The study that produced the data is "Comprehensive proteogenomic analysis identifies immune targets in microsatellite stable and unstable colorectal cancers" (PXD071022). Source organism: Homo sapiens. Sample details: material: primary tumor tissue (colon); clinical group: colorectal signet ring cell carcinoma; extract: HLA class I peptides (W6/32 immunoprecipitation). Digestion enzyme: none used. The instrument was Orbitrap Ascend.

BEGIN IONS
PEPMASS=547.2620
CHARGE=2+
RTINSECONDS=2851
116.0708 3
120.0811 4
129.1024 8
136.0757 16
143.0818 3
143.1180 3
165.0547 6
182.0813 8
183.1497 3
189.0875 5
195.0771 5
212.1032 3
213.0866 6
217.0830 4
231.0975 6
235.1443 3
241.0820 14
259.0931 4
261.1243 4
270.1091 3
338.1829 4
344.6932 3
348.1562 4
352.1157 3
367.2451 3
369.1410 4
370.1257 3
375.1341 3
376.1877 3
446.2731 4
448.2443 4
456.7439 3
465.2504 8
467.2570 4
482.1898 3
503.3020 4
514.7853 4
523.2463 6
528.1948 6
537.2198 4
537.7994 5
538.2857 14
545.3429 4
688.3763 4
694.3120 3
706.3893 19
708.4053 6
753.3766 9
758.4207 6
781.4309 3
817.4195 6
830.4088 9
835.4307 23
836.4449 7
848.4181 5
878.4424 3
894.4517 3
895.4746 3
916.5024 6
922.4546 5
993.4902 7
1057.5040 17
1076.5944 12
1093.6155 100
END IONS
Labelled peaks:
mz,ion
835.4307,y7
706.3893,y6
136.0757,Imm-Y
241.0820,b2-H2O
182.0813,y1
231.0975,a2
817.4195,y7-H2O
528.1948,b5-H2O
259.0931,b2
688.3763,y6-H2O
338.1829,y2
344.6932,y6-H2O^2+
370.1257,b3-H2O
367.2451,internal PLR
Likeliest peptide: EEEGTPLRY
Match probability: 99%
Next best: none
Modifications: none | Precursor error: +0.6 ppm | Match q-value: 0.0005 | Measured neutral mass: 1092.509 Da | Order taken from the database: G4-L7